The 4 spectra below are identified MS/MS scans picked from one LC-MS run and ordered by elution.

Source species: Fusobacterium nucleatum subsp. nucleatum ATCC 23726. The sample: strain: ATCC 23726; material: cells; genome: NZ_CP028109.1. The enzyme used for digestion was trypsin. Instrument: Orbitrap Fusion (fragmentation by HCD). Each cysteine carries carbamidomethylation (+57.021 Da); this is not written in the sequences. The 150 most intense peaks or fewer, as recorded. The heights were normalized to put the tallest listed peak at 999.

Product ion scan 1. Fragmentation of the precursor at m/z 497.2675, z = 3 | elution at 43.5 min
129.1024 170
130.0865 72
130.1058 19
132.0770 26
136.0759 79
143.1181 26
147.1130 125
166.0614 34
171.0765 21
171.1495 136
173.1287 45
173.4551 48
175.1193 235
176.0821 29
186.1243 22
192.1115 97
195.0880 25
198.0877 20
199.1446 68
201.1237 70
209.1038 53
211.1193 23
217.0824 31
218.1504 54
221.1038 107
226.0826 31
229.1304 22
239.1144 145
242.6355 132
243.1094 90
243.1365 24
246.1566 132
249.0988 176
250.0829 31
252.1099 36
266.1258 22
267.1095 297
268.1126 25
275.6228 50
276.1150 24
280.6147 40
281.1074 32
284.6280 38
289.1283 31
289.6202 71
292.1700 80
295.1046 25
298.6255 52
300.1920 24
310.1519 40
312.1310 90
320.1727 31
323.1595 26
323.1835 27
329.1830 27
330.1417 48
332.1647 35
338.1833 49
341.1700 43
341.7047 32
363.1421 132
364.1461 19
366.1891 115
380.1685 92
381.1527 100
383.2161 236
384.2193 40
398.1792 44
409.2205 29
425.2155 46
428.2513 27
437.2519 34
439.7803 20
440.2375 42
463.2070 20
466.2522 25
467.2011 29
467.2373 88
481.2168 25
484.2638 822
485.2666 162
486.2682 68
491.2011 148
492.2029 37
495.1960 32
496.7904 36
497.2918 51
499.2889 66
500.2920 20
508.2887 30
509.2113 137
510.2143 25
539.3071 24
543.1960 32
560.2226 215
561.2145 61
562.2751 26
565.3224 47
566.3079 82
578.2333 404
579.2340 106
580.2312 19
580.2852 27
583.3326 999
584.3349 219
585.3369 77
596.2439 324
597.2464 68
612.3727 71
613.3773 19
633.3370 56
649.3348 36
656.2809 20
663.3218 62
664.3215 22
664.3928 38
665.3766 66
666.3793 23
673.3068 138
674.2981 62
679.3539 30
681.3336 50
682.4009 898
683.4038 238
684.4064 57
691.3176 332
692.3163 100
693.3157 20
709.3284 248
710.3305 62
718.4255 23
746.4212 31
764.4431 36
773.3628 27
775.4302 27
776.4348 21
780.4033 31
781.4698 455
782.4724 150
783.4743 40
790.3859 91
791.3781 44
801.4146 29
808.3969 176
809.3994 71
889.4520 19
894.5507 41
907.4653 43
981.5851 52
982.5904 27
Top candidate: EHNQSIVVVTHAR
Reliability: 99%
Modified residues: none | Calculated monoisotopic mass: 1488.7797 Da | Mass error: +0.6 ppm | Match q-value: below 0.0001 | Protein: Lipoprotein-releasing system ATP-binding protein LolD (lolD, Q8RFV0)
Fragment annotation: 175.12 -> y1, 246.16 -> y2, 383.22 -> y3, 192.11 -> y3^2, 484.26 -> y4, 242.64 -> y4^2, 583.33 -> y5, 292.17 -> y5^2, 682.40 -> y6, 341.70 -> y6^2, 781.47 -> y7, 894.55 -> y8, 981.59 -> y9, 267.11 -> b2, 381.15 -> b3, 509.21 -> b4, 596.24 -> b5, 298.63 -> b5^2, 709.33 -> b6, 808.40 -> b7, 907.47 -> b8, 229.13 -> y2-17, 366.19 -> y3-17, 466.25 -> y4-18, 467.24 -> y4-17, 565.32 -> y5-18, 566.31 -> y5-17, 664.39 -> y6-18, 665.38 -> y6-17, 764.44 -> y7-17, 249.10 -> b2-18, 363.14 -> b3-18, 491.20 -> b4-18, 578.23 -> b5-18, 289.62 -> b5-18^2, 691.32 -> b6-18, 790.39 -> b7-18, 889.45 -> b8-18, 649.33 -> b12-18^2, 239.11 -> a2, 481.22 -> a4, 681.33 -> a6, 780.40 -> a7, 171.15 -> int(VV-28), 173.13 -> int(SI-28), 199.14 -> int(VV), 201.12 -> int(SI), 209.10 -> int(HA), 243.11 -> int(NQ), 252.11 -> int(HN), 300.19 -> int(SIV), 310.15 -> int(THA), 312.13 -> int(NQS-18), 320.17 -> int(VTH-18), 329.18 -> int(QSI), 330.14 -> int(NQS), 338.18 -> int(VTH), 380.17 -> int(HNQ), 409.22 -> int(VTHA), 428.25 -> int(QSIV), 437.25 -> int(VVTH), 467.20 -> int(HNQS), 243.14 -> y4^2 isotope, 268.11 -> b2 isotope, 364.15 -> b3-18 isotope, 384.22 -> y3 isotope, 485.27 -> y4 isotope, 486.27 -> y4 2nd isotope, 492.20 -> b4-18 isotope, 510.21 -> b4 isotope, 579.23 -> b5-18 isotope, 584.33 -> y5 isotope, 585.34 -> y5 2nd isotope, 597.25 -> b5 isotope, 666.38 -> y6-17 isotope, 683.40 -> y6 isotope, 684.41 -> y6 2nd isotope, 692.32 -> b6-18 isotope, 693.32 -> b6-18 2nd isotope, 710.33 -> b6 isotope, 782.47 -> y7 isotope, 783.47 -> y7 2nd isotope, 809.40 -> b7 isotope, 982.59 -> y9 isotope

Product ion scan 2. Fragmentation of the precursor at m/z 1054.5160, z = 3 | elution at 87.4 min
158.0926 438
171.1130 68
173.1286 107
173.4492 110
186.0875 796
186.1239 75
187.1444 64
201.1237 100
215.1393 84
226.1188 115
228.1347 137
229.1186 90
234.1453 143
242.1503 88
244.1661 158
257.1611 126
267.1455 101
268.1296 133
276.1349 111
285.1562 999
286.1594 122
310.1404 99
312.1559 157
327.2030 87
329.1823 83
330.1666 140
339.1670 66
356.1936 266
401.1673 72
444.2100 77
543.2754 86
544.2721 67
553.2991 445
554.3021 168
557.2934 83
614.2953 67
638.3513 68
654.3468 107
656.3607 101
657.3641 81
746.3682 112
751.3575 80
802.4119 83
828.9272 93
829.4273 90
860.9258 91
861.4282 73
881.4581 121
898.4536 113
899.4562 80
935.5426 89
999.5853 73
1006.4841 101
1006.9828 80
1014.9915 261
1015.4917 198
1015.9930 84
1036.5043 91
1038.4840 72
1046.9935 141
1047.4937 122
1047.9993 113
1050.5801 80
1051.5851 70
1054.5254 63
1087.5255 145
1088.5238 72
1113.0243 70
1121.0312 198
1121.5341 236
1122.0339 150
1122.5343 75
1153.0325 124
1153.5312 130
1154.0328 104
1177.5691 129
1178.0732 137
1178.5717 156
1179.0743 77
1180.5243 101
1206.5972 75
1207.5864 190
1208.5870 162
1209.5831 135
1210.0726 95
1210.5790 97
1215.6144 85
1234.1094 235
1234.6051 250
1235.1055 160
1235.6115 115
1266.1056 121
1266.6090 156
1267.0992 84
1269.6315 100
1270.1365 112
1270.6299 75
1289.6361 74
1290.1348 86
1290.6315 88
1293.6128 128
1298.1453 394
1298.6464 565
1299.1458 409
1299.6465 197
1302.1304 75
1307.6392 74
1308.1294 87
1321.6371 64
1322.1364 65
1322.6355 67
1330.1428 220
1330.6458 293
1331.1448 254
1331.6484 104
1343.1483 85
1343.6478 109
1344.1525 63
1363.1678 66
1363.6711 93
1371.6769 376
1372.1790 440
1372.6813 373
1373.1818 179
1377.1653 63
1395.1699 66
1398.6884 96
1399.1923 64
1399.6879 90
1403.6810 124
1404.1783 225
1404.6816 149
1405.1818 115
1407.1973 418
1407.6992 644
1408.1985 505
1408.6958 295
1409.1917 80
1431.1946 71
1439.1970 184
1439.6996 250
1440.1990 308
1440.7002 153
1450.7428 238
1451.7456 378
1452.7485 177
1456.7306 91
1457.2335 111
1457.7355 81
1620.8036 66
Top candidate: NAVAFGALLPDQEDRM(+15.99)HQRDEYLEISK
Reliability: 90%
Modified residues: oxidation on M16 | Calculated monoisotopic mass: 3160.5248 Da | Mass error: +0.4 ppm | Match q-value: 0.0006 | Protein: Putative dipeptidase (pepD2, D5RFX7)
Fragment annotation: 234.15 -> y2, 881.46 -> y7, 860.93 -> y13^2, 1046.99 -> y16^2, 1153.03 -> y18^2, 1266.11 -> y20^2, 1330.14 -> y22^2, 1403.68 -> y23^2, 1439.20 -> y24^2, 186.09 -> b2, 285.16 -> b3, 356.19 -> b4, 828.93 -> y13-64^2, 1014.99 -> y16-64^2, 1038.48 -> y16-17^2, 1121.03 -> y18-64^2, 1234.11 -> y20-64^2, 1298.15 -> y22-64^2, 1321.64 -> y22-17^2, 1371.68 -> y23-64^2, 1395.17 -> y23-17^2, 1407.20 -> y24-64^2, 267.15 -> b3-18, 268.13 -> b3-17, 339.17 -> b4-17, 614.30 -> b7-17, 158.09 -> a2, 257.16 -> a3, 242.15 -> int(AVA), 276.13 -> int(AFG), 312.16 -> int(EIS-18), 330.17 -> int(EIS), 286.16 -> b3 isotope, 829.43 -> y13-64^2 isotope, 861.43 -> y13^2 isotope, 1015.49 -> y16-64^2 isotope, 1015.99 -> y16-64^2 2nd isotope, 1047.49 -> y16^2 isotope, 1048.00 -> y16^2 2nd isotope, 1121.53 -> y18-64^2 isotope, 1122.03 -> y18-64^2 2nd isotope, 1122.53 -> y18-64^2 3rd isotope, 1153.53 -> y18^2 isotope, 1154.03 -> y18^2 2nd isotope, 1234.61 -> y20-64^2 isotope, 1235.11 -> y20-64^2 2nd isotope, 1235.61 -> y20-64^2 3rd isotope, 1266.61 -> y20^2 isotope, 1298.65 -> y22-64^2 isotope, 1299.15 -> y22-64^2 2nd isotope, 1299.65 -> y22-64^2 3rd isotope, 1322.14 -> y22-17^2 isotope, 1322.64 -> y22-17^2 2nd isotope, 1330.65 -> y22^2 isotope, 1331.14 -> y22^2 2nd isotope, 1331.65 -> y22^2 3rd isotope, 1372.18 -> y23-64^2 isotope, 1372.68 -> y23-64^2 2nd isotope, 1373.18 -> y23-64^2 3rd isotope, 1404.18 -> y23^2 isotope, 1404.68 -> y23^2 2nd isotope, 1405.18 -> y23^2 3rd isotope, 1407.70 -> y24-64^2 isotope, 1408.20 -> y24-64^2 2nd isotope, 1408.70 -> y24-64^2 3rd isotope, 1439.70 -> y24^2 isotope, 1440.20 -> y24^2 2nd isotope, 1440.70 -> y24^2 3rd isotope

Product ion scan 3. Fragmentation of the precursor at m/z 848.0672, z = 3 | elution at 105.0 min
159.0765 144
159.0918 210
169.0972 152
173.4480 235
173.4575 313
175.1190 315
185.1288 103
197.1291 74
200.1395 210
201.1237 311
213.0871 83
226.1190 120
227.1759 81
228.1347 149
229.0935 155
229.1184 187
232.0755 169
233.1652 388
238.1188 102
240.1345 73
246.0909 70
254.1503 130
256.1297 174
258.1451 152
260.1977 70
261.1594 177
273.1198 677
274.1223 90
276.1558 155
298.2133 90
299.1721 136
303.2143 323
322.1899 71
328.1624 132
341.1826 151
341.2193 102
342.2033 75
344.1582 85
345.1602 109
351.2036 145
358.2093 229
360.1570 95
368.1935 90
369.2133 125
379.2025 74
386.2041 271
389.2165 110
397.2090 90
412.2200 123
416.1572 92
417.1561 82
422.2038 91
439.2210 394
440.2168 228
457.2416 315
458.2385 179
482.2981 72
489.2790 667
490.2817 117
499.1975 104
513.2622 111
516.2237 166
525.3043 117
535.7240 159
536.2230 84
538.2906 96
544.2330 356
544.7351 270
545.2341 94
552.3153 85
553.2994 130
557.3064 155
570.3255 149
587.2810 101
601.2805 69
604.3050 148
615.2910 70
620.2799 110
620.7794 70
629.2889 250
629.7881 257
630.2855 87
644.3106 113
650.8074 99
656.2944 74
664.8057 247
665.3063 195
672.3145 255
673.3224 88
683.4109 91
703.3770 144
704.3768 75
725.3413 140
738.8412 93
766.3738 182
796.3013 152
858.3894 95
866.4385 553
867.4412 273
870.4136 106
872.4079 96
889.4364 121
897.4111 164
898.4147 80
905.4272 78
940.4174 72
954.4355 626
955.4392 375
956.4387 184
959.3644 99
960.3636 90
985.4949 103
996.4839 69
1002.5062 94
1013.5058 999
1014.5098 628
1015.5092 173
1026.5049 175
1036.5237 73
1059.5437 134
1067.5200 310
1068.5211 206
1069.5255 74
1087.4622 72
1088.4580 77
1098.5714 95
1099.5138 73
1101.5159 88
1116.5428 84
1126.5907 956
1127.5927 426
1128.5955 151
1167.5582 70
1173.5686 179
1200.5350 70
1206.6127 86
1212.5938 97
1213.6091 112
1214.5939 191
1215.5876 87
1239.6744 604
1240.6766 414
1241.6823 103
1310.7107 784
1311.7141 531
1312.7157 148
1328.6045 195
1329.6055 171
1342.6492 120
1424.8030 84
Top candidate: KYDAGHWNDLGAFLGMNNVYEK
Reliability: 99%
Modified residues: none | Calculated monoisotopic mass: 2541.1747 Da | Mass error: +2.0 ppm | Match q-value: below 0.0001 | Protein: AlgX/AlgJ SGNH hydrolase-like domain-containing protein (HMPREF0397_1937, D5RFF2)
Fragment annotation: 276.16 -> y2, 439.22 -> y3, 538.29 -> y4, 766.37 -> y6, 897.41 -> y7, 954.44 -> y8, 1067.52 -> y9, 1214.59 -> y10, 1342.65 -> y12, 672.31 -> b6, 858.39 -> b7, 1087.46 -> b9, 544.23 -> b9^2, 1200.54 -> b10, 629.29 -> b11^2, 1328.60 -> b12, 664.81 -> b12^2, 258.15 -> y2-18, 535.72 -> b9-17^2, 620.28 -> b11-18^2, 656.29 -> b12-17^2, 379.20 -> a3, 328.16 -> int(NNV), 389.22 -> int(LGAF), 416.16 -> int(WND), 417.16 -> int(GMNN), 159.09 -> W immonium, 536.22 -> b9-17^2 isotope, 544.74 -> b9^2 isotope, 545.23 -> b9^2 2nd isotope, 620.78 -> b11-18^2 isotope, 629.79 -> b11^2 isotope, 630.29 -> b11^2 2nd isotope, 665.31 -> b12^2 isotope, 673.32 -> b6 isotope, 898.41 -> y7 isotope, 955.44 -> y8 isotope, 956.44 -> y8 2nd isotope, 1068.52 -> y9 isotope, 1069.53 -> y9 2nd isotope, 1088.46 -> b9 isotope, 1215.59 -> y10 isotope, 1329.61 -> b12 isotope
Apparently also in the isolation window: SANIALLFYVDGEKR (2+), giving 159.08 -> b2, 175.12 -> y1, 273.12 -> b3, 303.21 -> y2, 386.20 -> b4, 457.24 -> b5, 489.28 -> y4, 570.33 -> b6, 604.31 -> y5, 683.41 -> b7, 703.38 -> y6, 866.44 -> y7, 1013.51 -> y8, 1126.59 -> y9, 1239.67 -> y10, 1310.71 -> y11

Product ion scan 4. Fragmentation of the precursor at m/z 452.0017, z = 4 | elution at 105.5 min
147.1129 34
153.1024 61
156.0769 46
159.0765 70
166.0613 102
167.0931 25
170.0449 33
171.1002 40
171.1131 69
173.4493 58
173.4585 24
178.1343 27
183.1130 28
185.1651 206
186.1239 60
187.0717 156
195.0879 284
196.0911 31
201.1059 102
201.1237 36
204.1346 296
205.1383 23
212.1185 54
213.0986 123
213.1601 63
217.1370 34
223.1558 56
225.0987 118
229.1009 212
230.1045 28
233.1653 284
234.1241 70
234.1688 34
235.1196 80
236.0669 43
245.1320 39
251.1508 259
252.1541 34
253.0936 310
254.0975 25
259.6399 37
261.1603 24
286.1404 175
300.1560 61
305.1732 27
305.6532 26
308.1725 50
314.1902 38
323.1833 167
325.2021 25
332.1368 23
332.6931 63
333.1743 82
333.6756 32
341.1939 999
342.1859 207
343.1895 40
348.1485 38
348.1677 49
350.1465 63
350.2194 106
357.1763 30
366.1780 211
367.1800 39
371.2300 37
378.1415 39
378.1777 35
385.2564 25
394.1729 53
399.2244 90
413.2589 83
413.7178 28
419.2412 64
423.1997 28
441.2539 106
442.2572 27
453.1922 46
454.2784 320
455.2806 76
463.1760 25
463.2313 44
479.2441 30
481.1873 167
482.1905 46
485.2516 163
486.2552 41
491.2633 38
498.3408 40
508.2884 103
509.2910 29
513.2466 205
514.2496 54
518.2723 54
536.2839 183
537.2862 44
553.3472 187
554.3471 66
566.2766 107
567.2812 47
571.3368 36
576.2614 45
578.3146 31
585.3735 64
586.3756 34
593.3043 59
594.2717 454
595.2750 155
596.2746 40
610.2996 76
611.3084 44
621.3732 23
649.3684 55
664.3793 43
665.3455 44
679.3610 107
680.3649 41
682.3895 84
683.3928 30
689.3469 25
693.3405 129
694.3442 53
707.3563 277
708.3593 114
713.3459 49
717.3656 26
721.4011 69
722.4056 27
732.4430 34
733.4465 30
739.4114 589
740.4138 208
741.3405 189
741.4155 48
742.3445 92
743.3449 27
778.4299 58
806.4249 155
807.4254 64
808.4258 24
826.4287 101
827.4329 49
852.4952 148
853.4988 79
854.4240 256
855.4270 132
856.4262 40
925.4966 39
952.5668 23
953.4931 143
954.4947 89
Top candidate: FLDHPMLVIGEVIHGK
Reliability: 99%
Modified residues: none | Calculated monoisotopic mass: 1803.9706 Da | Mass error: +3.9 ppm | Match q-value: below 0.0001 | Protein: Riboflavin biosynthesis protein (ribF, D5RBN4)
Fragment annotation: 147.11 -> y1, 204.13 -> y2, 341.19 -> y3, 171.10 -> y3^2, 454.28 -> y4, 553.35 -> y5, 682.39 -> y6, 739.41 -> y7, 852.50 -> y8, 261.16 -> b2, 513.25 -> b4, 610.30 -> b5, 305.65 -> b5^2, 741.34 -> b6, 854.42 -> b7, 953.49 -> b8, 186.12 -> y2-18, 323.18 -> y3-18, 664.38 -> y6-18, 332.69 -> y6-18^2, 721.40 -> y7-18, 233.17 -> a2, 485.25 -> a4, 713.35 -> a6, 826.43 -> a7, 925.50 -> a8, 286.14 -> int(GEV), 300.16 -> int(IGE), 308.17 -> int(IHG), 342.19 -> int(PML), 350.15 -> int(DHP), 350.22 -> int(VIH), 366.18 -> int(LDH), 399.22 -> int(VIGE), 441.25 -> int(PMLV), 463.23 -> int(LDHP), 479.24 -> int(HPML), 481.19 -> int(DHPM), 205.14 -> y2 isotope, 234.17 -> a2 isotope, 343.19 -> int(PML) isotope, 367.18 -> int(LDH) isotope, 442.26 -> int(PMLV) isotope, 455.28 -> y4 isotope, 482.19 -> int(DHPM) isotope, 486.26 -> a4 isotope, 514.25 -> b4 isotope, 554.35 -> y5 isotope, 611.31 -> b5 isotope, 683.39 -> y6 isotope, 722.41 -> y7-18 isotope, 740.41 -> y7 isotope, 741.42 -> y7 2nd isotope, 742.34 -> b6 isotope, 743.34 -> b6 2nd isotope, 827.43 -> a7 isotope, 853.50 -> y8 isotope, 855.43 -> b7 isotope, 856.43 -> b7 2nd isotope, 954.49 -> b8 isotope